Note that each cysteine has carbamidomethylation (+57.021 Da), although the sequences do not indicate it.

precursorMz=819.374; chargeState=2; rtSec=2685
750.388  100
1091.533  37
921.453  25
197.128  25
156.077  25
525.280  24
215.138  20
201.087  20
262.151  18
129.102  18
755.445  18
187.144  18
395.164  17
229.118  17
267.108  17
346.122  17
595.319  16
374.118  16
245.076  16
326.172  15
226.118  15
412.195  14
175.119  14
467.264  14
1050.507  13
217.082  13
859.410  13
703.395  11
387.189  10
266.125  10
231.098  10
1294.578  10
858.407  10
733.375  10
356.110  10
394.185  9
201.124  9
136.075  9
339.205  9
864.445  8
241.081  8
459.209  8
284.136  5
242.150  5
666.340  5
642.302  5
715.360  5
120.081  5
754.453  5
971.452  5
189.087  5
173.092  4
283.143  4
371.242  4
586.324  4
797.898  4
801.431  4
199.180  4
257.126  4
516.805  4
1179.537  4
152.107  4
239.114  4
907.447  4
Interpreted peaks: y1 +H at 156.08, y2 +Q at 284.14, y3 +Q at 412.20, y4 +L at 525.28, y6 +PQ at 750.39, y7 +N at 864.45, y8 +G at 921.45, y9 +E at 1050.51, y10 +E at 1179.54, y11 +D at 1294.58, b2 +LT at 215.14, b4 +ED at 459.21, y2-18 at 266.13, y2-17 at 267.11, y3-18 at 394.19, y3-17 at 395.16, y6-17 at 733.38, b2-18 at 197.13, b3-18 at 326.17, a2 at 187.14, internal ED-28 at 217.08, internal PQ at 226.12, internal TE at 231.10, internal QL at 242.15, internal ED at 245.08, internal QQ at 257.13, internal PQL at 339.21, internal TED at 346.12, internal EDE-18 at 356.11, internal EDE at 374.12, internal PQLQ at 467.26, internal PQLQQ at 595.32
Assignment: LTEDEEGNPQLQQH (confidence 99%)
Mods: none
Intensity explained: 64%
Bond coverage: 11 of 13
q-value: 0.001
Precursor neutral mass: 1636.733 Da
Peptide ends: one end was not made by the enzyme

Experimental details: Taxon: Mus musculus. The protease here was trypsin. Instrument: Q Exactive Plus (fragmentation by HCD).